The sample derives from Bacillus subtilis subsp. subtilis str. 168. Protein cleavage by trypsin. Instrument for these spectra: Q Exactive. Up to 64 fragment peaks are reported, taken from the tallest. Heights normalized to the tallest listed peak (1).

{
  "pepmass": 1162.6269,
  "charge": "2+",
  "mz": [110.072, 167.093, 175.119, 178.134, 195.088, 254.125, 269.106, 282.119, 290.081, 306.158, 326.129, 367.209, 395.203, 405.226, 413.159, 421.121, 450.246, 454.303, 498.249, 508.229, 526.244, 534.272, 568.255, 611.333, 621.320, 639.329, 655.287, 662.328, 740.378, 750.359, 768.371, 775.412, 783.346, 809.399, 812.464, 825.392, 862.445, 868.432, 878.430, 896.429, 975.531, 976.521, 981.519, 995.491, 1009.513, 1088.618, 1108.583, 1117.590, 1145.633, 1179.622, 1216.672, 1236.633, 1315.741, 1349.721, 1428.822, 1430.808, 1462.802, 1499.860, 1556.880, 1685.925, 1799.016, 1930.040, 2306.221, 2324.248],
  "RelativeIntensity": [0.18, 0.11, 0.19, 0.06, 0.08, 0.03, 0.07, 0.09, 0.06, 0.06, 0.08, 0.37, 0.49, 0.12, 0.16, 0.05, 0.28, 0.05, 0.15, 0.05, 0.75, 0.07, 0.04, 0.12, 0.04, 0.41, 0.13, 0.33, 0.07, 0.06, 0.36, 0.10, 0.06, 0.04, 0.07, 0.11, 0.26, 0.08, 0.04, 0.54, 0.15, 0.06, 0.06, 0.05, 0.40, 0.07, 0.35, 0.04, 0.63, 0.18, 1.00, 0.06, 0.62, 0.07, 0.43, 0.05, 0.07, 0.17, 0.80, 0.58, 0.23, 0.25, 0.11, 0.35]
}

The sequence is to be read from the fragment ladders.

In neutral form, the 2+ precursor at m/z 1162.6269 has a mass of 2323.239 Da.

Reading the y ions from the C-terminus, with water plus a proton (19.018) as the start:
y1 175.119: +156.101 = R
y2 306.158: +131.039 = M
y3 405.226: +99.068 = V
y4 534.272: +129.046 = E
y? 662.328: +128.056 = a gap that may be Q, or A + G (this step gives no order)
y? 775.412: +113.084 = L/I
y? 862.445: +87.033 = S
y? 975.531: +113.086 = L/I
y? 1088.618: +113.087 = L/I
y? 1145.633: +57.015 = G
y? 1216.672: +71.039 = A
y? 1315.741: +99.069 = V
y? 1428.822: +113.081 = L/I
y? 1499.860: +71.038 = A
y? 1556.880: +57.020 = G
y? 1685.925: +129.045 = E
y? 1799.016: +113.091 = L/I
y? 1930.040: +131.024 = M
What remains between the final y ion and the whole peptide (MH+)? 394.21 = a stretch of undetermined residues

We read the b series from the N-terminus, starting from a proton (1.007):
b? 395.203: +394.196 = a stretch of undetermined residues
b? 526.244: +131.041 = M
b? 639.329: +113.085 = L/I
b? 768.371: +129.042 = E
b? 825.392: +57.021 = G
b? 896.429: +71.037 = A
b? 1009.513: +113.084 = L/I
b? 1108.583: +99.070 = V
b? 1179.622: +71.039 = A
b? 1236.633: +57.011 = G
b? 1349.721: +113.088 = L/I
b? 1462.802: +113.081 = L/I

The steps fix {394.196}MLEGALVAGLLSL{128.056}EVMR, where a mass stands for residues that they leave open. L = Leu or Ile.

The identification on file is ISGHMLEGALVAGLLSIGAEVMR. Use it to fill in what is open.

Gap 394.196 -> ISGH (394.196)
Gap 128.056 -> GA (128.059)
The whole peptide comes to 2323.239 Da, against 2323.239 measured.

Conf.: 99%
Identified fragments: [(1216.672, "y12+"), (1556.880, "y16+"), (526.244, "b5+"), (1145.633, "y11+"), (1315.741, "y13+"), (1685.925, "y17+"), (896.429, "b9+"), (395.203, "b4+"), (1428.822, "y14+"), (639.329, "b6+"), (1009.513, "b10+"), (367.209, "a4+"), (768.371, "b7+"), (1108.583, "b11+"), (2324.248, "precursor+"), (662.328, "y6+"), (862.445, "y8+"), (1930.040, "y19+"), (1799.016, "y18+"), (175.119, "y1+"), (110.072, "Imm-H"), (1179.622, "b12+"), (1499.860, "y15+"), (413.159, "int. SGHM"), (498.249, "a5+"), (975.531, "y9+"), (611.333, "a6+"), (405.226, "y3+"), (167.093, "int. GH-CO"), (825.392, "b8+"), (775.412, "y7+"), (282.119, "int. SGH"), (195.088, "int. GH"), (326.129, "int. GHM"), (868.432, "a9+"), (1349.721, "b14+"), (534.272, "y4+"), (1088.618, "y10+"), (740.378, "a7+"), (269.106, "int. HM"), (1462.802, "b15+"), (1236.633, "b13+"), (750.359, "b7-H2O+"), (306.158, "y2+"), (981.519, "a10+"), (508.229, "b5-H2O+"), (621.320, "b6-H2O+")]